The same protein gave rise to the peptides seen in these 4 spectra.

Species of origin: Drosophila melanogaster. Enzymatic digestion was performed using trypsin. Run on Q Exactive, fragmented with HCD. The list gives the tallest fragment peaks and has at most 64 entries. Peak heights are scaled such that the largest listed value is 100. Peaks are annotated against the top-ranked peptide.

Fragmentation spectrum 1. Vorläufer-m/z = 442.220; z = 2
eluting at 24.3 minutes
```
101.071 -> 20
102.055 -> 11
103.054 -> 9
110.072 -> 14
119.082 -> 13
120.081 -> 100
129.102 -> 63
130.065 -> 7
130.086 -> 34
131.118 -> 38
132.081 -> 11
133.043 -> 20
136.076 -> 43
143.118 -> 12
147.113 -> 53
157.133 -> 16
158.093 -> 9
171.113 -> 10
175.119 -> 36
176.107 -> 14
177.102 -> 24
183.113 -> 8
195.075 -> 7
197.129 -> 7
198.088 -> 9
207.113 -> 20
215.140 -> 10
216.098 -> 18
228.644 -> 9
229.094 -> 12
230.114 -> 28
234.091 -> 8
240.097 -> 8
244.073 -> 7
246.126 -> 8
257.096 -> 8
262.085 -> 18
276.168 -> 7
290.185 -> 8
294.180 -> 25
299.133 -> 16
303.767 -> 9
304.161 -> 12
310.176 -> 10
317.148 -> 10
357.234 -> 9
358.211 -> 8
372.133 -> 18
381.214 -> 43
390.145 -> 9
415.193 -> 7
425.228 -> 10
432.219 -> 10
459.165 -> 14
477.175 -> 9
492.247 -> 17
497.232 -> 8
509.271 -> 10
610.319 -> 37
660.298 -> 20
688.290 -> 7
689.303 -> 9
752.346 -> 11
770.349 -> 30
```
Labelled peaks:
147.113	y1
294.180	y2
381.214	y3
509.271	y4
610.319	y5
770.349	y6
129.102	y1-H2O
130.086	y1-NH3
276.168	y2-H2O
492.247	y4-NH3
246.126	a2
299.133	int. TQS-H2O
317.148	int. TQS
372.133	int. C[Carbamidomethyl]TQ-H2O
390.145	int. C[Carbamidomethyl]TQ
477.175	int. C[Carbamidomethyl]TQS
101.071	Imm-Q
120.081	Imm-F
133.043	Imm-C(cam)
First choice: IC[Carbamidomethyl]TQSFK (confidence 0.99)

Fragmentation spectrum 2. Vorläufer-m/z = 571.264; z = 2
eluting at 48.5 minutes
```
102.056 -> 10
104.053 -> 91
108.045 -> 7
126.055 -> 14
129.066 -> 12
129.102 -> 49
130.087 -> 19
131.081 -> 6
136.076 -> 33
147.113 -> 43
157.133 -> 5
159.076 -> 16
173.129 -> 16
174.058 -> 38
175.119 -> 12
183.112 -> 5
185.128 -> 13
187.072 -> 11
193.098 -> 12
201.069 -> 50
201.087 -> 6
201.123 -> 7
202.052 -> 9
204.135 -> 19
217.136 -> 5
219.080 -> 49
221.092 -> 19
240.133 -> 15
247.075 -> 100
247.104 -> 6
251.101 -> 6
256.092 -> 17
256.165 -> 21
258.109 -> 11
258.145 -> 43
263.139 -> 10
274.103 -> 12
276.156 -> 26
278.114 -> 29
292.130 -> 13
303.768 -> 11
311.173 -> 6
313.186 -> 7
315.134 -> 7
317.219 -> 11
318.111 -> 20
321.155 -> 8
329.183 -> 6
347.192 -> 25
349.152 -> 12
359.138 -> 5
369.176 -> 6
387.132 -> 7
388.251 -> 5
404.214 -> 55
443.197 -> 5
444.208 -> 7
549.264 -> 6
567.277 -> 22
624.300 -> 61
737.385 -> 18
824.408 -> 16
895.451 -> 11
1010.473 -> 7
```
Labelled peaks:
147.113	y1
276.156	y2
347.192	y3
404.214	y4
567.277	y5
624.300	y6
737.385	y7
824.408	y8
895.451	y9
1010.473	y10
247.075	b2
318.111	b3
129.102	y1-H2O
130.087	y1-NH3
258.145	y2-H2O
329.183	y3-H2O
549.264	y5-H2O
387.132	b4-H2O
219.080	a2
129.066	int. GA
131.081	int. AS-CO
159.076	int. AS
173.129	int. SL-CO
183.112	int. SL-H2O
187.072	int. DA
193.098	int. GY-CO
201.087	int. AE
201.123	int. SL
221.092	int. GY
256.092	int. DAS-H2O
258.109	int. GAE
274.103	int. DAS
278.114	int. GYG
292.130	int. YGA
349.152	int. GYGA
102.056	Imm-E
104.053	Imm-M
136.076	Imm-Y
First choice: MDASLGYGAEK (confidence 0.99)

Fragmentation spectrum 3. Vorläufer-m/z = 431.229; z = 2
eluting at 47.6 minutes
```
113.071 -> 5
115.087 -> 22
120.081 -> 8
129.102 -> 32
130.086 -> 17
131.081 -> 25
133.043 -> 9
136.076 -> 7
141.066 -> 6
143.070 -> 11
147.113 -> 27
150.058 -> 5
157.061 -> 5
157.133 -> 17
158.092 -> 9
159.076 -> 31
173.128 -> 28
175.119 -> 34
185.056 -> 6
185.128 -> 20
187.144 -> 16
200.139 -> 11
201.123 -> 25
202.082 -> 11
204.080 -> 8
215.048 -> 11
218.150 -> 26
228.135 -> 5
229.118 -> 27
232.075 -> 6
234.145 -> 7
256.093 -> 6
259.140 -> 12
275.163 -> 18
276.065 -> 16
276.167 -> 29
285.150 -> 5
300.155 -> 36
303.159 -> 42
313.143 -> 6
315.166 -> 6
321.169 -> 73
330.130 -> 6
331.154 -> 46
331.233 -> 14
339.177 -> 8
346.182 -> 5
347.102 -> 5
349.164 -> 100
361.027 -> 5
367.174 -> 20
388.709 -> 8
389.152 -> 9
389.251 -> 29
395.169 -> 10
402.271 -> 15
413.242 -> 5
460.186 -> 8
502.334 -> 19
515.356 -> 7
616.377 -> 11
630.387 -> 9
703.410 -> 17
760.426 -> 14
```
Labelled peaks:
147.113	y1
218.150	y2
331.233	y3
402.271	y4
515.356	y5
630.387	y6
232.075	b2
347.102	b3
460.186	b4
129.102	y1-H2O
130.086	y1-NH3
200.139	y2-H2O
201.123	y2-NH3
204.080	a2
133.043	Imm-C(cam)
First choice: AC[Carbamidomethyl]DIALAK (confidence 0.99)
Further peaks fit a co-eluting peptide: TGSNLITR [z=2] - b2 159.076, y1 175.119, y2 276.167, y3 389.251, y4 502.334, y5 616.377, y6 703.410, y7 760.426

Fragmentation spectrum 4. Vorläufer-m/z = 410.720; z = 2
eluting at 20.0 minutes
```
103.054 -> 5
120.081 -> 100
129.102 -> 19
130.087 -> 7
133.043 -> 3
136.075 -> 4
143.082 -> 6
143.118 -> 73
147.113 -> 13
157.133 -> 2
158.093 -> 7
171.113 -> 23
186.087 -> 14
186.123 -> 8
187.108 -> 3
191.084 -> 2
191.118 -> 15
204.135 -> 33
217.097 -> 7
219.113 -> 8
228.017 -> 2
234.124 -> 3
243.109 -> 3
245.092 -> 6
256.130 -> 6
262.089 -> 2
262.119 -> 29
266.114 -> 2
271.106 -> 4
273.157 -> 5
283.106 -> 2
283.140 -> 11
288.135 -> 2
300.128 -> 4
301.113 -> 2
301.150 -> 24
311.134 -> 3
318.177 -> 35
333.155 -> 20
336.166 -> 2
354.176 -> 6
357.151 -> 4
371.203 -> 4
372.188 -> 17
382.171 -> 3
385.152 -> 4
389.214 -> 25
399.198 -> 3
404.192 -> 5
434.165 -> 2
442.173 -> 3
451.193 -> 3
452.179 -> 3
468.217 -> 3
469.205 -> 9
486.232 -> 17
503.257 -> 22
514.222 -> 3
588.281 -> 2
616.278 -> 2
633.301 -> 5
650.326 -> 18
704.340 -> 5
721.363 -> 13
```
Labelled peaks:
147.113	y1
204.135	y2
389.214	y4
650.326	y6
721.363	y7
171.113	b2
318.177	b3
503.257	b5
129.102	y1-H2O
130.087	y1-NH3
186.123	y2-H2O
187.108	y2-NH3
301.150	y3-NH3
371.203	y4-H2O
372.188	y4-NH3
633.301	y6-NH3
704.340	y7-NH3
486.232	b5-NH3
143.118	a2
158.093	int. NA-CO
186.087	int. NA
191.118	int. AF-CO
219.113	int. AF
234.124	int. FN-CO
243.109	int. ANG
262.119	int. FN
300.128	int. NAN
333.155	int. AFN
357.151	int. NANG
404.192	int. AFNA
120.081	Imm-F
First choice: VAFNANGK (confidence 0.99)

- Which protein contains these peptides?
  Apolipophorins (apolpp, Q9V496).